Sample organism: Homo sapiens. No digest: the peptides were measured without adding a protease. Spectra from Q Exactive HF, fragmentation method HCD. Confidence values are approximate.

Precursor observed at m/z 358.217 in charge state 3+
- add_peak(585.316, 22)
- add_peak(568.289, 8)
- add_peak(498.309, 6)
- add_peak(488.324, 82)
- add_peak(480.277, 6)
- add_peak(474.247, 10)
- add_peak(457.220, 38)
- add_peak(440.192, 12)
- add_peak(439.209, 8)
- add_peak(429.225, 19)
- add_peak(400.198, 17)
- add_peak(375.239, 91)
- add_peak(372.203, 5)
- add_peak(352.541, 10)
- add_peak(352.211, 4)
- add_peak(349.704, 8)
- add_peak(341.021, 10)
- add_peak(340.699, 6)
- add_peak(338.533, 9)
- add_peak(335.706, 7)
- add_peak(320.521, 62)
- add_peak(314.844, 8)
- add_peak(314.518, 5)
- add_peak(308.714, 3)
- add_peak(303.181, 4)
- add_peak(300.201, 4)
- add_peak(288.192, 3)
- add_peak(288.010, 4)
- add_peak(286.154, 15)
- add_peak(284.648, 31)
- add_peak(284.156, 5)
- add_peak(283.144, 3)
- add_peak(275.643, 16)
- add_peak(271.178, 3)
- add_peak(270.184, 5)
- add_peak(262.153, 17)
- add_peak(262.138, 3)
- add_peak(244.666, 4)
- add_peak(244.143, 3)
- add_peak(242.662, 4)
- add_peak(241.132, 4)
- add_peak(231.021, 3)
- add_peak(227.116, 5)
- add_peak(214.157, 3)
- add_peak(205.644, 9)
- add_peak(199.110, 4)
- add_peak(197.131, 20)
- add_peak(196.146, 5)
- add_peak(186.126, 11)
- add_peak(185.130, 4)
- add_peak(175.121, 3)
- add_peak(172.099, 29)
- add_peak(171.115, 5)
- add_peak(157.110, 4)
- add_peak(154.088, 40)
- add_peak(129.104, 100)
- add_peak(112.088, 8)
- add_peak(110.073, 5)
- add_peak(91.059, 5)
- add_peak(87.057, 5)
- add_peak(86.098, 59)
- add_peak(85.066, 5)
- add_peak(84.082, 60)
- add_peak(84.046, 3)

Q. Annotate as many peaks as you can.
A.
175.121: y1
488.324: y4
244.666: y4 2+
308.714: y5 2+
286.154: b2
400.198: b3
457.220: b4
585.316: b5
157.110: y1-H2O
271.178: y2-NH3
300.201: y5-NH3 2+
439.209: b4-H2O
440.192: b4-NH3
568.289: b5-NH3
284.156: b5-H2O 2+
284.648: b5-NH3 2+
372.203: a3
429.225: a4
352.211: precursor-H2O 3+
352.541: precursor-NH3 3+
84.046: E-H2O immonium
84.082: K-NH3 immonium
86.098: L/I immonium
87.057: N immonium
112.088: R-NH3 immonium

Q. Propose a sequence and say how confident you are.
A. RENGKTVIR
Match probability: 0.99

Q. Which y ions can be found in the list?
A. y1, y4 and y5.